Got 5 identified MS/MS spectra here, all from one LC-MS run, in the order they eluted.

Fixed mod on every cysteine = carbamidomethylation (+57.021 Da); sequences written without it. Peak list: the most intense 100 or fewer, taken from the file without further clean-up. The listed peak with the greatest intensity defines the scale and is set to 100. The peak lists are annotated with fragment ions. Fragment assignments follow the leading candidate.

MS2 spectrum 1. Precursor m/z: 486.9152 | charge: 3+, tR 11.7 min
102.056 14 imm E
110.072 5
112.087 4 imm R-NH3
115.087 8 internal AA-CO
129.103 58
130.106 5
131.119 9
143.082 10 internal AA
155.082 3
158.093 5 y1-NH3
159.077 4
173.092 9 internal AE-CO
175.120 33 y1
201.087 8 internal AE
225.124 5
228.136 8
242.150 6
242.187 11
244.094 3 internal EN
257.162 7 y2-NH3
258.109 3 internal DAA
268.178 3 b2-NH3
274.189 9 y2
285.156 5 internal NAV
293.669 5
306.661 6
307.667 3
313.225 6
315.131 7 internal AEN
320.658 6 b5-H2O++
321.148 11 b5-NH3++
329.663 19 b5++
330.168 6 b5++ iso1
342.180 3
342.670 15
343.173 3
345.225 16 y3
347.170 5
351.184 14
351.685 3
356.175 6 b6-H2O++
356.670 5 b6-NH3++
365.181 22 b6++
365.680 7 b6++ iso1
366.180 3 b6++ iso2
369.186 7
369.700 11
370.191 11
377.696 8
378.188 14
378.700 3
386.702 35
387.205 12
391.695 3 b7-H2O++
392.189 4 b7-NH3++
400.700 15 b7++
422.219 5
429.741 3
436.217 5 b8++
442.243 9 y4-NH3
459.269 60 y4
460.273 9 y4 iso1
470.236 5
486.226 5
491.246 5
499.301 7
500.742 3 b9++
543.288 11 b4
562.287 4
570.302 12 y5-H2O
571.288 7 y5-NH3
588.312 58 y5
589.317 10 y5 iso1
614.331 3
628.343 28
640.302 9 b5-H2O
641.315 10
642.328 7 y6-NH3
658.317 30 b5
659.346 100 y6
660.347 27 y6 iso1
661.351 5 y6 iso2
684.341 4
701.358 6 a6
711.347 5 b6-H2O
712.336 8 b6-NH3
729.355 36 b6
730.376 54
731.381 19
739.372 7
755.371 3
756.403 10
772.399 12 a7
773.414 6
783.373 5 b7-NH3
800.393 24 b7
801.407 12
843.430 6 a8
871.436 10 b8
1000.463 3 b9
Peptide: KREEDAAAENAVR [secure, 99%]
Bond coverage: 9 of 12
Protein match: Pre-mRNA-splicing factor 18 (FUG_LOCUS477614, A0A2H3H0U6)
Apparently also in the isolation window: LKAPAGGTEK (2+, m/z 486.28): b2 = 242.19, b3 = 313.23, y5 = 491.25, y6 = 562.29, y8 = 730.38

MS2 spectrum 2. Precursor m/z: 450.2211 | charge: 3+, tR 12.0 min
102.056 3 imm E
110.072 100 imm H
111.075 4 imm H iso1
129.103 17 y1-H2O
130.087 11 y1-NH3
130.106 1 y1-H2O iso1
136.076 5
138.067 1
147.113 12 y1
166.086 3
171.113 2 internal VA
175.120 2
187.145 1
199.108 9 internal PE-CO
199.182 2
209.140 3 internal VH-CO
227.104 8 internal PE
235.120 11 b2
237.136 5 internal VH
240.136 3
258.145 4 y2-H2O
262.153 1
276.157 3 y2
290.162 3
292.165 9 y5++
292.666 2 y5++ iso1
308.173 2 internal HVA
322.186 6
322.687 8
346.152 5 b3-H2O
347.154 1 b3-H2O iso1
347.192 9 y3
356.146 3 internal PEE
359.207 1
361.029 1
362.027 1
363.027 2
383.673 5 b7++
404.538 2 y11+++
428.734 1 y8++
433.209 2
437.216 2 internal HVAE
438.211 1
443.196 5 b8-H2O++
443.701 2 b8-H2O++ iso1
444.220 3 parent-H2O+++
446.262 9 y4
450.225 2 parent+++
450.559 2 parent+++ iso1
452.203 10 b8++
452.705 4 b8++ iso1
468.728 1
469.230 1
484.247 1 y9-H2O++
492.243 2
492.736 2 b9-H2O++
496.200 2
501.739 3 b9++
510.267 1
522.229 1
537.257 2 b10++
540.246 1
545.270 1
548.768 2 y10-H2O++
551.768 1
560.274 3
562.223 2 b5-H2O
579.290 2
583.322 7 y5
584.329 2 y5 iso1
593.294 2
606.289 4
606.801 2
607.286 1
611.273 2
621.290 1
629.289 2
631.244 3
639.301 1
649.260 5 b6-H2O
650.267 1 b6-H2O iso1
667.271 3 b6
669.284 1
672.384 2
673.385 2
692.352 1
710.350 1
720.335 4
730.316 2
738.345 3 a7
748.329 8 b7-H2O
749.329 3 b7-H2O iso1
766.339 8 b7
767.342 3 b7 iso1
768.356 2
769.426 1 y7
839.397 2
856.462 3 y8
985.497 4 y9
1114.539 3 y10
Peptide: HPEESSVHVAEK [secure, 99%]
Bond coverage: 11 of 11

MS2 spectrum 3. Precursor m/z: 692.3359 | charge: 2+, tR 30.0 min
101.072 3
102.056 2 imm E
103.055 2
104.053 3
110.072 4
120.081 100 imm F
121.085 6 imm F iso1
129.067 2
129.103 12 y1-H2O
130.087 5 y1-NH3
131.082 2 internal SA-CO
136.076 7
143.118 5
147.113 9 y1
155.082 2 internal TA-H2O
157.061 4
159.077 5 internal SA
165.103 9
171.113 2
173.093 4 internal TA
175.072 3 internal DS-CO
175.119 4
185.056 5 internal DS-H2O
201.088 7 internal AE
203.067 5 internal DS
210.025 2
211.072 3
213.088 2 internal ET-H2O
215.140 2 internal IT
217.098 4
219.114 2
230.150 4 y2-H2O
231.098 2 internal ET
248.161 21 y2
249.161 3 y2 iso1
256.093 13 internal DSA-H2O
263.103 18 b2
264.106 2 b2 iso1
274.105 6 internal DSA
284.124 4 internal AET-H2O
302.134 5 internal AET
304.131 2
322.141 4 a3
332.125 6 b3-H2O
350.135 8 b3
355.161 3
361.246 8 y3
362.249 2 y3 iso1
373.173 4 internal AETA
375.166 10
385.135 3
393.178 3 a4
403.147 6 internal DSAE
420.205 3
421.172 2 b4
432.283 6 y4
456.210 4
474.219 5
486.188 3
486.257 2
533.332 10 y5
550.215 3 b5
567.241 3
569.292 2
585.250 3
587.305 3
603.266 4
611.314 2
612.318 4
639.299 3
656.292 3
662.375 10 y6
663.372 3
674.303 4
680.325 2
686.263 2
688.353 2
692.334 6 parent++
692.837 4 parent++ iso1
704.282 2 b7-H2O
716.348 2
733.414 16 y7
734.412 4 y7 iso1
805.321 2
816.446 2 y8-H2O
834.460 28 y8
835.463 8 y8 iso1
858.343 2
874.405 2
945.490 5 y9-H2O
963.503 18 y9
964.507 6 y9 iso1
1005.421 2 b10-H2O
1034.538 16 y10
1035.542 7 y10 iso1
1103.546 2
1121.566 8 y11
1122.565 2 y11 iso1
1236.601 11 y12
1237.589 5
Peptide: FDSAETAETAITK [secure, 99%]
Bond coverage: 12 of 12
Protein match: RRM domain-containing protein (FUG_LOCUS350155, A0A4E9DLV3)

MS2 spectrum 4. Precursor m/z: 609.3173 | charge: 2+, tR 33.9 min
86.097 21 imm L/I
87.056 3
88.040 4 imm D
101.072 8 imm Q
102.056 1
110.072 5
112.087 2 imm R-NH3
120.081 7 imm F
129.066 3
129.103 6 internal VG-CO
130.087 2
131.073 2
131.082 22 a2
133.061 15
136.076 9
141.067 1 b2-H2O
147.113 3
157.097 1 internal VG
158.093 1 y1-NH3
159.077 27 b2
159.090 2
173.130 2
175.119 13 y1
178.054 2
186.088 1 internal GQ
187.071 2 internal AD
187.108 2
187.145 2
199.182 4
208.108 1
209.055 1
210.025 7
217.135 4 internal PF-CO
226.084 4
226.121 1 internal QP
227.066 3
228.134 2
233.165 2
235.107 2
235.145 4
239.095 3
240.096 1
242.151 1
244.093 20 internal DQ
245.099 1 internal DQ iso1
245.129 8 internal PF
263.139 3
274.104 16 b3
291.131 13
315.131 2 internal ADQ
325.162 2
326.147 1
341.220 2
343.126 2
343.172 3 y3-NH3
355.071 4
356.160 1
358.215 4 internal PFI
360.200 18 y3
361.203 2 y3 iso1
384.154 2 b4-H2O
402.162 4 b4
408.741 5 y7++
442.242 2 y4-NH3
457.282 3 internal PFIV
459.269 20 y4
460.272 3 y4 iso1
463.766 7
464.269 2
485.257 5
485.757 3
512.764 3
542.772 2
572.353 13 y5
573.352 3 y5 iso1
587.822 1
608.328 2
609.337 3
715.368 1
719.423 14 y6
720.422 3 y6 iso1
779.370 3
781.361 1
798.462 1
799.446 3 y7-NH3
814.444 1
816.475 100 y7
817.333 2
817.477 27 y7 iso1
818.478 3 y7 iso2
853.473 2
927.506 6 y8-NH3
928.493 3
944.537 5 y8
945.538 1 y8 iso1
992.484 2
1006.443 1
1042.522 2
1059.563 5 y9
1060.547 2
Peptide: SADQPFIVGQR [secure, 99%]
Bond coverage: 8 of 10

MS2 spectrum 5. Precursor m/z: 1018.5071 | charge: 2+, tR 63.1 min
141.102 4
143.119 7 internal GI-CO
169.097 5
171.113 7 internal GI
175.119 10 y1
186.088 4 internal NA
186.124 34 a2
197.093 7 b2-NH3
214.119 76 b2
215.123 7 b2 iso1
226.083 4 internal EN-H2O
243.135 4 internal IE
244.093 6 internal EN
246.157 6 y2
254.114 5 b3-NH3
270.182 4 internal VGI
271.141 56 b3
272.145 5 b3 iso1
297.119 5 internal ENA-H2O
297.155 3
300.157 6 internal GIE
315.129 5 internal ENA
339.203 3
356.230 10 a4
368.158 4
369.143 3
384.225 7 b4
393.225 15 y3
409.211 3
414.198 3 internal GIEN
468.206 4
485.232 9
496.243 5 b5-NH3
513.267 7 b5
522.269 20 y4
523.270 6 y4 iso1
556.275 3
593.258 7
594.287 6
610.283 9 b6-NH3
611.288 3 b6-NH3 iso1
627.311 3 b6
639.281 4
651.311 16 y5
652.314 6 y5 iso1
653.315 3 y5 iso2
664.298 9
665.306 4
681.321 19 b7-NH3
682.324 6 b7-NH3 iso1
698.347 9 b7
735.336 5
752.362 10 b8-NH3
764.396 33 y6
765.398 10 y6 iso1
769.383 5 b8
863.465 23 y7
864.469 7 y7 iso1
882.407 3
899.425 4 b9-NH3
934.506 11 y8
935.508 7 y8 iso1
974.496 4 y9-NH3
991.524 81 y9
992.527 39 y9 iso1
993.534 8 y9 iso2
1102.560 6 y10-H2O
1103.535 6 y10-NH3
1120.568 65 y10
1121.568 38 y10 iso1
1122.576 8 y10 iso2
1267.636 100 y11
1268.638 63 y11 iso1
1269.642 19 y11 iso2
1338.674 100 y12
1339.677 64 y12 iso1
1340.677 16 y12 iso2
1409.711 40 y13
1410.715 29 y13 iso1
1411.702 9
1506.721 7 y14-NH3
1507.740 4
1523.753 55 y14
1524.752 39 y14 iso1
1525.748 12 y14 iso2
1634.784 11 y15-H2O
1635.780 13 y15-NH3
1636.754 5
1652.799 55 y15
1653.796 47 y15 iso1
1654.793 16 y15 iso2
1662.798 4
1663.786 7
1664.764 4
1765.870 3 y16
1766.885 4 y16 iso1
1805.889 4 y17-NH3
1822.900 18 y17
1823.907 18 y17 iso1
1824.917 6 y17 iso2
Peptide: NVGIENAAFEGAVLEEFAR [secure, 99%]
Bond coverage: 17 of 18

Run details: Sample: Fusarium graminearum. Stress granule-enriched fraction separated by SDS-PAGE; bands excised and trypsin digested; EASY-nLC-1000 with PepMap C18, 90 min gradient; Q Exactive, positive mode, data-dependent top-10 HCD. Experimental condition: extract: stress granule-enriched fraction. Digestion enzyme: trypsin. Tandem mass spectra were obtained on Q Exactive.